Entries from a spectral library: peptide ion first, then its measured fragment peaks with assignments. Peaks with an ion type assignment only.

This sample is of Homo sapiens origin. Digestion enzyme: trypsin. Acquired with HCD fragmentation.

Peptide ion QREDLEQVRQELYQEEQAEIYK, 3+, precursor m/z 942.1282
101.0711	208	a1
102.0551	115	imm(E)
129.1021	546	y1-H2O
130.0859	227	y1-NH3
136.0754	422	imm(Y)
147.1125	524	y1
292.1644	137	y2-H2O
310.1755	813	y2
339.1651	193	EQV-H2O internal
357.1751	255	EQV internal
423.2588	282	y3
470.2594	204	LEQV internal
529.2349	269	b4
552.3028	128	y4
706.3497	143	b11++
762.8859	214	b12++
844.4220	244	b13++
899.4322	101	b7
908.4502	184	b14++
908.9534	239	b14++ 13C
936.1312	798	parent-H2O+++
972.9687	315	b15++
1037.4940	265	b16++
1101.5195	158	b17++
1137.0447	156	b18++
1148.5713	148	y18++
1192.5715	192	b19-H2O++
1193.0527	400	b19-NH3++
1201.5656	999	b19++
1249.1063	96	b20-H2O++
1249.5941	180	b20-NH3++
1258.1119	343	b20++
1339.6444	134	b21++
1413.6987	88	y11
Confidence: 99%

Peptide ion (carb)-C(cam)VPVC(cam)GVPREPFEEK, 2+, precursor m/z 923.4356
129.1023	141	y1-H2O
129.1121	34	imm(R)
130.0863	77	y1-NH3
133.0428	68	imm(C(cam))
147.1124	78	y1
169.1336	334	VP-CO internal
176.0495	279	a1
197.1284	156	VP internal
204.0436	999	b1
258.1454	74	y2-H2O
276.1565	62	y2
303.1131	310	b2
357.1599	85	PVC(cam) internal
387.1832	39	y3-H2O
414.1791	81	PVC(cam)G internal
513.2512	146	PVC(cam)GV internal
649.3218	61	y5
674.3213	82	y11++
772.3815	387	y13++
1031.5155	387	y8
1187.5999	186	y10
1330.6000	61	y11-NH3
1347.6195	338	y11
1446.7009	49	y12
1543.7511	576	y13
Confidence: 99%

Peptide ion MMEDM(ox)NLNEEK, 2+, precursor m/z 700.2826
104.0535	479	imm(M)
129.1027	460	y1-H2O
130.0858	219	y1-NH3
147.1130	371	y1
235.0941	999	a2
258.1454	143	y2-H2O
263.0891	503	b2
276.1552	272	y2
387.1874	105	y3-H2O
392.1338	89	b3
405.2014	71	y3
519.2408	342	y4
632.3203	92	y5
746.3664	97	y6
829.3990	82	y7-CH4SO
893.3990	85	y7
1008.4267	357	y8
1119.4467	93	y9-H2O
1137.4752	646	y9
1268.4911	98	y10
Confidence: 99%